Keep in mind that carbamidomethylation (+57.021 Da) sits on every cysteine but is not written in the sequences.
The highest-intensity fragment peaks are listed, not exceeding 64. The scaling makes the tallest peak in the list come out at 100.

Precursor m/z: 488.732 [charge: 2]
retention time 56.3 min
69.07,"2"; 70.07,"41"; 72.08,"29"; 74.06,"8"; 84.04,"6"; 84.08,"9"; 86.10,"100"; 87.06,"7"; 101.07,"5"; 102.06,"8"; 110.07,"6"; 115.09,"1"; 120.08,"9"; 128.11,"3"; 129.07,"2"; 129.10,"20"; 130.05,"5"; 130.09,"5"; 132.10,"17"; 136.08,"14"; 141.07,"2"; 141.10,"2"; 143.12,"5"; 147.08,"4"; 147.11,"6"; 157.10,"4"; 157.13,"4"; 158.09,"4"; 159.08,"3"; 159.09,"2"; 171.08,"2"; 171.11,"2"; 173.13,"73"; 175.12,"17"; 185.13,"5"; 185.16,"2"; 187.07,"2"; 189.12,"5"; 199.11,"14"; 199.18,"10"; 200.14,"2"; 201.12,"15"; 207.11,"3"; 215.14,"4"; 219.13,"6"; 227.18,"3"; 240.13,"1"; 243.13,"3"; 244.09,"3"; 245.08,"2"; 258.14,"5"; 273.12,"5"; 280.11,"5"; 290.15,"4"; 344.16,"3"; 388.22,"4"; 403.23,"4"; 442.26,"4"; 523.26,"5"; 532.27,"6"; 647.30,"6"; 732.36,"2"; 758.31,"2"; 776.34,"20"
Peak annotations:
y1: 175.12
y2: 290.15
y3: 403.23
y4: 532.27
y5: 647.30
y6: 776.34
b2: 201.12
y1-NH3: 158.09
y2-NH3: 273.12
a2: 173.13
internal IE-CO: 215.14
internal IE: 243.13
internal ED: 245.08
immonium E-H2O: 84.04
immonium L/I: 86.10
immonium E: 102.06
Likeliest peptide: SIEDEIDR
Confidence in the match: confident
Other possibilities: none
PTMs: none; Intensity explained: 48%; Protein: NPC intracellular cholesterol transporter 1 isoform X1 (npc1, A0A2R8Q2J0); Location: 610-617; Taxon: Danio rerio

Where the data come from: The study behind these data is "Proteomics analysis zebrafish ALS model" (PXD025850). The specimen is from Danio rerio. Sample conditions: material: whole larvae; time: 6 days post fertilization. Cleavage enzyme: trypsin. Run on Q Exactive.